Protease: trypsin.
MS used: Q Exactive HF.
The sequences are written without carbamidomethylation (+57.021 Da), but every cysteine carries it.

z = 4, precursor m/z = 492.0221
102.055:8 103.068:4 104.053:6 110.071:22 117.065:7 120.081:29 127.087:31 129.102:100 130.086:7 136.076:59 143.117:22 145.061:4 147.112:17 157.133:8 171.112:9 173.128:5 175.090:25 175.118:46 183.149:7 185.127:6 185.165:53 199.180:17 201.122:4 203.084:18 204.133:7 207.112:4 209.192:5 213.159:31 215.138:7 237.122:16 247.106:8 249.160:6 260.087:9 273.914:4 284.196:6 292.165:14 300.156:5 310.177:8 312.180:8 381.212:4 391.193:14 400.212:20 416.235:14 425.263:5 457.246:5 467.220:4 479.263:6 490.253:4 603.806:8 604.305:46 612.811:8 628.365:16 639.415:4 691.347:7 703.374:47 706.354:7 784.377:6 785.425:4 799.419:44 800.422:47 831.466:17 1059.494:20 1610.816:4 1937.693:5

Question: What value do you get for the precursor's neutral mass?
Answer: Computed: 1964.059 Da. Method: (m/z − 1.00728) × 4.

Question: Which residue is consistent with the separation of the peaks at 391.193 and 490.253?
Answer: Gap of 99.060 observed, consistent with residue mass 99.068 for valine (V).

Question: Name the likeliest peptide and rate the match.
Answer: LSKELGIETYKVNVSER - very high

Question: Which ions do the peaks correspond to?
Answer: 175.118: y1, 391.193: y3, 490.253: y4, 604.305: y5, 703.374: y6, 831.466: y7, 416.235: y7²⁺, 612.811: y10²⁺, 201.122: b2, 628.365: b6, 237.122: y4-NH3²⁺, 603.806: y10-H2O²⁺, 173.128: a2, 284.196: LGI internal, 300.156: ELG internal, 102.055: imm(E), 136.076: imm(Y)

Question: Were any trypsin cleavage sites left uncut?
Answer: 2 skipped, after K3 and K11.

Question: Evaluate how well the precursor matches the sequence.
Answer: The error is +0.7 ppm relative to the theoretical m/z of 492.0217.